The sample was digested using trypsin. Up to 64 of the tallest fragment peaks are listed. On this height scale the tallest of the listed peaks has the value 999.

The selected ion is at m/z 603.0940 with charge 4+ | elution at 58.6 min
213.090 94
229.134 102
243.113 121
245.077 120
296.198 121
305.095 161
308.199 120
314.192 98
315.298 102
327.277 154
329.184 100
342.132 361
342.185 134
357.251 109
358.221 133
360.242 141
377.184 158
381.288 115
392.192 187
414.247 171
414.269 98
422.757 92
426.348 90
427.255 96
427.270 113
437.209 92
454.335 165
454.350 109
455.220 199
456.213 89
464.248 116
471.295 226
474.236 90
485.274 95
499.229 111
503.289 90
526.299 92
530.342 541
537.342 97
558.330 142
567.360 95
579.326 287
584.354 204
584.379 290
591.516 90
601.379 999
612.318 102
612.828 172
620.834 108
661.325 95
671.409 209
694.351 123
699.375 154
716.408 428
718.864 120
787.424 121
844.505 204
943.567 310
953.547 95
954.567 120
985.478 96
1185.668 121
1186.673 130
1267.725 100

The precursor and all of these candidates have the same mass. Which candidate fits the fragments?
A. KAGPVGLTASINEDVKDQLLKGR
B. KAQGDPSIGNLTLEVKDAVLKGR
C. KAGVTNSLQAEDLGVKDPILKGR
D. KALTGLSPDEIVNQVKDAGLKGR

D: KALTGLSPDEIVNQVKDAGLKGR. Number of matched b and y ions: 1 for A, 1 for B, 1 for C and 12 for D.

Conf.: 99%
Peak labels: [(245.077, "int(DE)"), (296.198, "b3-NH3"), (342.132, "int(PDE)"), (360.242, "y3"), (414.247, "y8-NH3++"), (414.269, "b4"), (422.757, "y8++"), (471.295, "b5"), (530.342, "y5"), (567.360, "b6-NH3"), (584.354, "y6-NH3"), (584.379, "b6"), (601.379, "y6"), (671.409, "b7"), (699.375, "y7-NH3"), (716.408, "y7"), (844.505, "y8"), (943.567, "y9"), (1185.668, "y11"), (1186.673, "y11 isotope"), (1267.725, "y12-NH3")]